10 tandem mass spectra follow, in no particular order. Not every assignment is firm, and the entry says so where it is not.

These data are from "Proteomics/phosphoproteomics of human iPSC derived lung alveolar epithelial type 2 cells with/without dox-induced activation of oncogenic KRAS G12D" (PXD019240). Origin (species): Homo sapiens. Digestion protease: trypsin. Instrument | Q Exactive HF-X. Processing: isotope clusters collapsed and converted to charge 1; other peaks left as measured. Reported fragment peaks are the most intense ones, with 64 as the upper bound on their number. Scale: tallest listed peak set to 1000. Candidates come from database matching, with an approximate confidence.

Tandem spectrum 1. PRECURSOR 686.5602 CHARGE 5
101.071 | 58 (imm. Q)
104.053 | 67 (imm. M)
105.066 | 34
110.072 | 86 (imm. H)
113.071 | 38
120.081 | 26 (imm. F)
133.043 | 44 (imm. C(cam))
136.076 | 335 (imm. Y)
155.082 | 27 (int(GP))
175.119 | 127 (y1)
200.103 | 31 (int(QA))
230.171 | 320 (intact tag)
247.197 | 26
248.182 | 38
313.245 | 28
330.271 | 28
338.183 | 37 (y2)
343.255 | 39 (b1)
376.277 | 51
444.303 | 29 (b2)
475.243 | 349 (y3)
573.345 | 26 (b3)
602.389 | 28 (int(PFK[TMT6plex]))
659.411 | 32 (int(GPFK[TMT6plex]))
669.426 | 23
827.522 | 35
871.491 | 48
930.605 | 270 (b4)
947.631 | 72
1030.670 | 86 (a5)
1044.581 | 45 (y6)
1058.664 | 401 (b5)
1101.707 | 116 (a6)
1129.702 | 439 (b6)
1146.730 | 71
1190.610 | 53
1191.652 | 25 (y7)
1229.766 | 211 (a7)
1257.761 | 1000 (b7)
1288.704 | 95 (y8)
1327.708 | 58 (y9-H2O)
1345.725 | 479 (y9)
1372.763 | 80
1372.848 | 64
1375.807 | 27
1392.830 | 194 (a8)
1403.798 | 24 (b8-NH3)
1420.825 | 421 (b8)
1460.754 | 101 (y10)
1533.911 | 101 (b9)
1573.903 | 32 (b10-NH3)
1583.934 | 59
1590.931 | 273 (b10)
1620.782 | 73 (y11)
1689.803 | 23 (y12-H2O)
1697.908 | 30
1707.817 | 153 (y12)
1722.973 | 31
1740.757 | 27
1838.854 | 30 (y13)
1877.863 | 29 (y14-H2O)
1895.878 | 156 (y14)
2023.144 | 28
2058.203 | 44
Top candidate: [TMT6plex]-LTEK[TMT6plex]QAQYLGMSC[Carbamidomethyl]DGPFK[TMT6plex]PDHYR (confidence 99%)

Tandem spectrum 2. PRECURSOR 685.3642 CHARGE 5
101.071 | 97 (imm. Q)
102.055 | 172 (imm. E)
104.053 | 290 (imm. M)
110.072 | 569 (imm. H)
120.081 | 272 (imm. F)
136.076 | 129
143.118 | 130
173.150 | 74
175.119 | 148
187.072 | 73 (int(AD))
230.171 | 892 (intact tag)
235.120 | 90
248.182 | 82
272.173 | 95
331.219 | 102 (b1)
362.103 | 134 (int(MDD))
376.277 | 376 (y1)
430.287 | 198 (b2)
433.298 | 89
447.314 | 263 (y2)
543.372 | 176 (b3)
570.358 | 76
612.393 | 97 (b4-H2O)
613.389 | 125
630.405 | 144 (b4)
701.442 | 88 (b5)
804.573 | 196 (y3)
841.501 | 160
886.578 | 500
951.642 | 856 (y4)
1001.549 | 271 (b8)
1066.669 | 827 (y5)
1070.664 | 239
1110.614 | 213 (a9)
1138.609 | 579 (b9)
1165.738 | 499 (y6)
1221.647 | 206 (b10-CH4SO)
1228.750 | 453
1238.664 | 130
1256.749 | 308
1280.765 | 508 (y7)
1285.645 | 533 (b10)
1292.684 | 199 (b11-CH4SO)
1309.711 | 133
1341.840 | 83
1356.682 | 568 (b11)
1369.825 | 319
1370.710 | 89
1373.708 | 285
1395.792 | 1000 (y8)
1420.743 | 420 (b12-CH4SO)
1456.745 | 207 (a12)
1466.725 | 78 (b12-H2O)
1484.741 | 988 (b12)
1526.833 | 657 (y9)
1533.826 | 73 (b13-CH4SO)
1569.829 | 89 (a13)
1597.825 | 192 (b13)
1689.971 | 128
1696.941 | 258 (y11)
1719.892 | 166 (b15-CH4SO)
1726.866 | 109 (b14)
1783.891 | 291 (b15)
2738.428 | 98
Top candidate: [TMT6plex]-TVLSANADHM[Oxidation]AQIEGLMDDVDFK[TMT6plex]AK[TMT6plex] (confidence 99%)

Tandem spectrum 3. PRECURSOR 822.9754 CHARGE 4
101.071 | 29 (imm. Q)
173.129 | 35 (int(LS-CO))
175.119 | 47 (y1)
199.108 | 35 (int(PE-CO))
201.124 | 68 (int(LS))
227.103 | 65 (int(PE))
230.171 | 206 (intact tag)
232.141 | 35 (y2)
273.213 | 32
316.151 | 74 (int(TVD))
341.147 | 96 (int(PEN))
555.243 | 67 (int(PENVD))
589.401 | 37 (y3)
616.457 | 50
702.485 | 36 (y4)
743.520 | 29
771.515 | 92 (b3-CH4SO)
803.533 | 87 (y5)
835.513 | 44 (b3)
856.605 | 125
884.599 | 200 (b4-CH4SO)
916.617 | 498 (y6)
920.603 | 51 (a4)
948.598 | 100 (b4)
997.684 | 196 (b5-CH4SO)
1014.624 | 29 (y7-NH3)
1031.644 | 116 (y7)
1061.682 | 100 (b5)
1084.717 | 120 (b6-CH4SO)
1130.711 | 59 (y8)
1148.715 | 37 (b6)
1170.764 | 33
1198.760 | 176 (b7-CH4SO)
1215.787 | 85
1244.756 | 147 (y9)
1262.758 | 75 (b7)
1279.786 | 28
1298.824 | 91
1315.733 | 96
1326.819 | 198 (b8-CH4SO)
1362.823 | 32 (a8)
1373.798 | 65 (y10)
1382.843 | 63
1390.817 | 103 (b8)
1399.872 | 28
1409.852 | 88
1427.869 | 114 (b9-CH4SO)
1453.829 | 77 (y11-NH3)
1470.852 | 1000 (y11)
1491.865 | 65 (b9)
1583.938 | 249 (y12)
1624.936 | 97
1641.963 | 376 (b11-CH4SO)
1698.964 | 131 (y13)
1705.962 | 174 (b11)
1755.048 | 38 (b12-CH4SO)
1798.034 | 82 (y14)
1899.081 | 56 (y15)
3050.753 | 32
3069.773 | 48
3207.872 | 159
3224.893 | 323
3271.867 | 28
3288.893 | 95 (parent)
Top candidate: [TMT6plex]-M[Oxidation]K[TMT6plex]TILSNQTVDIPENVDITLK[TMT6plex]GR (confidence 99%)

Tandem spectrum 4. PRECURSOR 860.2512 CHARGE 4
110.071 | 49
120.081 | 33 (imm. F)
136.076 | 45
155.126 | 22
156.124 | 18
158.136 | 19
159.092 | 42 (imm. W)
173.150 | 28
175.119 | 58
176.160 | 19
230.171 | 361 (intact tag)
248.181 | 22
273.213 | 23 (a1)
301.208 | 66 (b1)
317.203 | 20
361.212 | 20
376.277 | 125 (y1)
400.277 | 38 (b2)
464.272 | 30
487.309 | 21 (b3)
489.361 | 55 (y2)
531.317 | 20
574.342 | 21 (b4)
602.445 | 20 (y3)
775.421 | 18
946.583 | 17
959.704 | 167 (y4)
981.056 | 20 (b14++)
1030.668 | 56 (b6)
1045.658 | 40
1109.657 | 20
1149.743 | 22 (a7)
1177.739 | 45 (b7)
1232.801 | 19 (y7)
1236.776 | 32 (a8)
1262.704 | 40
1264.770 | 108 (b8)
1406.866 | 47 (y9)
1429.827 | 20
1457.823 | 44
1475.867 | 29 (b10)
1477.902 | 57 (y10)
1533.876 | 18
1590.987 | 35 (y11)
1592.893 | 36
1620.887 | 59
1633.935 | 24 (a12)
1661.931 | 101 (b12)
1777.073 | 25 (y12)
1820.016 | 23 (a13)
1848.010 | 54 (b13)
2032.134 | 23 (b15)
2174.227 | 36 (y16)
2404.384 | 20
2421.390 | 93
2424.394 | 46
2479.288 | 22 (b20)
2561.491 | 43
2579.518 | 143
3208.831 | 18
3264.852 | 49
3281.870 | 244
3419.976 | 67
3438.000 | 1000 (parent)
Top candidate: [TMT6plex]-AVSSVK[TMT6plex]FSPNGEWLASSSADK[TMT6plex]LIK[TMT6plex] (confidence 99%)

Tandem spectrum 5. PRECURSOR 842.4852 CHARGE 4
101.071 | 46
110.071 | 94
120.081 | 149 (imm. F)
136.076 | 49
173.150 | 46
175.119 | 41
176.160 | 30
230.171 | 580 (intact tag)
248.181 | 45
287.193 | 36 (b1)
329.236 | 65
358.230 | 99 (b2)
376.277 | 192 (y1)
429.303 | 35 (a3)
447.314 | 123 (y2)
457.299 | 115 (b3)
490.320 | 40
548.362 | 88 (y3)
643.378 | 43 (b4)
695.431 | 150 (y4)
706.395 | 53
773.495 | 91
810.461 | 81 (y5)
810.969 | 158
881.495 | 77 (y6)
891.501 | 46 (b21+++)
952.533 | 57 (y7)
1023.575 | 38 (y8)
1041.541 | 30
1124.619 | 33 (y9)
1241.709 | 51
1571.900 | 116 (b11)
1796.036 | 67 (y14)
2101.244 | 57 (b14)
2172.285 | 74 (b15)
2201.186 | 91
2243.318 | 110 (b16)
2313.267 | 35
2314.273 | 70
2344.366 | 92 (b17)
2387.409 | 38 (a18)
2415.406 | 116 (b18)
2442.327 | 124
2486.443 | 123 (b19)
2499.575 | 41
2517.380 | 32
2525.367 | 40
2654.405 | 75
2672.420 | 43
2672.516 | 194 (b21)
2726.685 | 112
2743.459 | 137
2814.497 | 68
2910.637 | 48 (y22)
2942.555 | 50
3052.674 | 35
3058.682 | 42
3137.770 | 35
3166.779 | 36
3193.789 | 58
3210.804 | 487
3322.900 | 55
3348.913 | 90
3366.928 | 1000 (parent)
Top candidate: [TMT6plex]-GAVWGATLNK[TMT6plex]DATK[TMT6plex]AATAAADFTAK[TMT6plex] (confidence 99%)

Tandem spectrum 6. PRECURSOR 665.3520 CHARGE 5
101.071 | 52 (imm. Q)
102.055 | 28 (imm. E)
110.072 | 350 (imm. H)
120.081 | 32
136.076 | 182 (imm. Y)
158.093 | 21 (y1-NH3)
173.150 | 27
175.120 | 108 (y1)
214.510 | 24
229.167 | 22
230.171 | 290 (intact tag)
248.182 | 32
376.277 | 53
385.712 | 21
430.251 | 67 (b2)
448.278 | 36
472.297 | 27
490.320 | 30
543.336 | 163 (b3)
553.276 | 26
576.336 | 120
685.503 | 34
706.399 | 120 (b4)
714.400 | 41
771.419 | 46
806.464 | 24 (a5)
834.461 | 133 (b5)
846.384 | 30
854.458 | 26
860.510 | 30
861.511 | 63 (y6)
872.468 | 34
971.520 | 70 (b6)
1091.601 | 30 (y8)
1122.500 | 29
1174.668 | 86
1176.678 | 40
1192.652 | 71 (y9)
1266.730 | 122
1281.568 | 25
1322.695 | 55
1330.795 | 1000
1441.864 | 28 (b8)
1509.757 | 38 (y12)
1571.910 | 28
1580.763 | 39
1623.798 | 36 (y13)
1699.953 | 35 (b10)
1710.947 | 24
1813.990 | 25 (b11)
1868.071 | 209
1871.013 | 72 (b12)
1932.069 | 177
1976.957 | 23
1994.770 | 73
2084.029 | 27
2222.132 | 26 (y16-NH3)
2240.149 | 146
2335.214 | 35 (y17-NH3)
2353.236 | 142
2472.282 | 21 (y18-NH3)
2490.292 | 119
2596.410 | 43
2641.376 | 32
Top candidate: [TMT6plex]-AELYQHLK[TMT6plex]EENGMETTENGK[TMT6plex]ASR (confidence 99%)

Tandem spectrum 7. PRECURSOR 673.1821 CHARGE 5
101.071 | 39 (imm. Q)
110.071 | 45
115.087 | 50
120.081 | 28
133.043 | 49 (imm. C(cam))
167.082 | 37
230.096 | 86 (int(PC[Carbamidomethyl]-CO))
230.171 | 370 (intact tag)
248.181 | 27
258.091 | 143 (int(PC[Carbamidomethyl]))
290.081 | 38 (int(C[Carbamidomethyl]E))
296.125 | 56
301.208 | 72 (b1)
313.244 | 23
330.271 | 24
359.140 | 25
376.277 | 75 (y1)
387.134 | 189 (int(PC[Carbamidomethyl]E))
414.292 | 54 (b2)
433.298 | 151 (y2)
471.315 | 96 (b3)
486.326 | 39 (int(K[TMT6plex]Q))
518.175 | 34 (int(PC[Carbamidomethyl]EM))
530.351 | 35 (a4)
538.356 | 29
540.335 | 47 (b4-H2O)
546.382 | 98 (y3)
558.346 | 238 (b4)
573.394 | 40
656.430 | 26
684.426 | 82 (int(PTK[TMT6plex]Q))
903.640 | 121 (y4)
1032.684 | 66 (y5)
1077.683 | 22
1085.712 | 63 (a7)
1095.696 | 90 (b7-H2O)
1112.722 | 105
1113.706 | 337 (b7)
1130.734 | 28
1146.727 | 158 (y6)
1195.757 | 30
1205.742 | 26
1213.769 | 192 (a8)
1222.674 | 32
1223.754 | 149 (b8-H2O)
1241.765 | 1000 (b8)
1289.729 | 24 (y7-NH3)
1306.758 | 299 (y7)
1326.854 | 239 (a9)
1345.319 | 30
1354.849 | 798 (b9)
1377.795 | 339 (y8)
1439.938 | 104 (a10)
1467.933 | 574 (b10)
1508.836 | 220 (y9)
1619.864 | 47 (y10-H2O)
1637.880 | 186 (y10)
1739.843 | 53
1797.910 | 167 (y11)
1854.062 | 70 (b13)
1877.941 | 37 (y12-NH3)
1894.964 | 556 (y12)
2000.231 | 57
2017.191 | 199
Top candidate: [TMT6plex]-ALGSPTK[TMT6plex]QLLPC[Carbamidomethyl]EMAC[Carbamidomethyl]NEK[TMT6plex]LGK[TMT6plex] (confidence 99%)

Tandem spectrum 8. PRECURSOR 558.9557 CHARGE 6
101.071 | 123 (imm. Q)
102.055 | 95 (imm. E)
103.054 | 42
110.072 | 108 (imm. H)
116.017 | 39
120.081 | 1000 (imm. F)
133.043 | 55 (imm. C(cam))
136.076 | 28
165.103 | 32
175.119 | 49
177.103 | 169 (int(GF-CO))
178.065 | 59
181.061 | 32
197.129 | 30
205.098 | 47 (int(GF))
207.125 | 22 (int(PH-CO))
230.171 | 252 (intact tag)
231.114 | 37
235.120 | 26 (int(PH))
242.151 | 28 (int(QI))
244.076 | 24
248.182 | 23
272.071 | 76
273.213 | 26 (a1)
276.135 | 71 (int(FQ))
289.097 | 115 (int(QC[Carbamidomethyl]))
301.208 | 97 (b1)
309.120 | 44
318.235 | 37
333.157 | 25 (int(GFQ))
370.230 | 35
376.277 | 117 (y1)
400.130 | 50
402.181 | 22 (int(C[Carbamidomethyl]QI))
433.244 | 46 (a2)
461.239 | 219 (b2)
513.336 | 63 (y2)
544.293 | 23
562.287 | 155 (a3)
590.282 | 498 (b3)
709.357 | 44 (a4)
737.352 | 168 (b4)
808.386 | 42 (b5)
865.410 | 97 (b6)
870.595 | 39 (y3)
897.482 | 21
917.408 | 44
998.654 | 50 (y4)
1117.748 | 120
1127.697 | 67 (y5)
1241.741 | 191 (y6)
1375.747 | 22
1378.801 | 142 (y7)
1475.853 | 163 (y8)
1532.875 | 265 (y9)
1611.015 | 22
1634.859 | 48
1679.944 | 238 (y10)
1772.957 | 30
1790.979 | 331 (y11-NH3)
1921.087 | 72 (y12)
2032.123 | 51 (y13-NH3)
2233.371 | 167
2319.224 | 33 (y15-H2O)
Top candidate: [TMT6plex]-AC[Carbamidomethyl]EFAGFQC[Carbamidomethyl]QIQFGPHNEQK[TMT6plex]HK[TMT6plex] (confidence 99%)

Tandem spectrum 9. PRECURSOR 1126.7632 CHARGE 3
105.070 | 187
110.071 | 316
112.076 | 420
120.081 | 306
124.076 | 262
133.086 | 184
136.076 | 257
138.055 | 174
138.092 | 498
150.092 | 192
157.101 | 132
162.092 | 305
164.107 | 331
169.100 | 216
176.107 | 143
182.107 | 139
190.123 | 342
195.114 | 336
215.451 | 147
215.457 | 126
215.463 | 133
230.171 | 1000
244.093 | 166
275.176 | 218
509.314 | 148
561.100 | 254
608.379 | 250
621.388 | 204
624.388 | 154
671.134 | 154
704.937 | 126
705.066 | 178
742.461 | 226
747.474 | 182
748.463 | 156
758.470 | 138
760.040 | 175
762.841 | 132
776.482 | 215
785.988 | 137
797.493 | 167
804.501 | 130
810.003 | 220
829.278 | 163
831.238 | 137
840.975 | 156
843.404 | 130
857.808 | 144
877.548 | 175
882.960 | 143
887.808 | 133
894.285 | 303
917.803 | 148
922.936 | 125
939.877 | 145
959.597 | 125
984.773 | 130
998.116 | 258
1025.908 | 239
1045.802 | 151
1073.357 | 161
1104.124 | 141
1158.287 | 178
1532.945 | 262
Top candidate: no peptide assigned

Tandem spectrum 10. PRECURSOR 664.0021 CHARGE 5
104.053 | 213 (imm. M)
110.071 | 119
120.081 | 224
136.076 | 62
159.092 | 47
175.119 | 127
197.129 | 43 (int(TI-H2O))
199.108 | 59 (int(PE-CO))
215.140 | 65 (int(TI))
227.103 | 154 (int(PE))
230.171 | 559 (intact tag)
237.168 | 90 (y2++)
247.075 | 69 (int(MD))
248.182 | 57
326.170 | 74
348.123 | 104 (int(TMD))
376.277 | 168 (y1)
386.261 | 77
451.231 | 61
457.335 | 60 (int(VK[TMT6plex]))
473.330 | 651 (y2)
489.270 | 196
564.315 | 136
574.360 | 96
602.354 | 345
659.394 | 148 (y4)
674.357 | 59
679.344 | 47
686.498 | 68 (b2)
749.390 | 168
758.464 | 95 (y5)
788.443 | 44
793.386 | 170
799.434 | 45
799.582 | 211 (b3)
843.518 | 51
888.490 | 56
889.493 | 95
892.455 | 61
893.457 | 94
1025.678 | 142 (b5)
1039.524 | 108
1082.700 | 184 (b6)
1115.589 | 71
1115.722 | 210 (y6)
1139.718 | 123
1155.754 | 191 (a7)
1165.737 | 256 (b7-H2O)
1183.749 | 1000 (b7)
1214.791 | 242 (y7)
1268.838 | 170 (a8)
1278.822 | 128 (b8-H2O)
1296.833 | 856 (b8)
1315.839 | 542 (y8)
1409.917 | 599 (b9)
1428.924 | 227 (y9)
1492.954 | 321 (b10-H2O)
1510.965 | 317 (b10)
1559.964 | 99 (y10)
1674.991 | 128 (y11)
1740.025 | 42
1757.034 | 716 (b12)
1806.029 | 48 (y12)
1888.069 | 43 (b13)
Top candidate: [TMT6plex]-VK[TMT6plex]IPEGTILTMDMLTVK[TMT6plex]VGEPK[TMT6plex] (confidence 99%)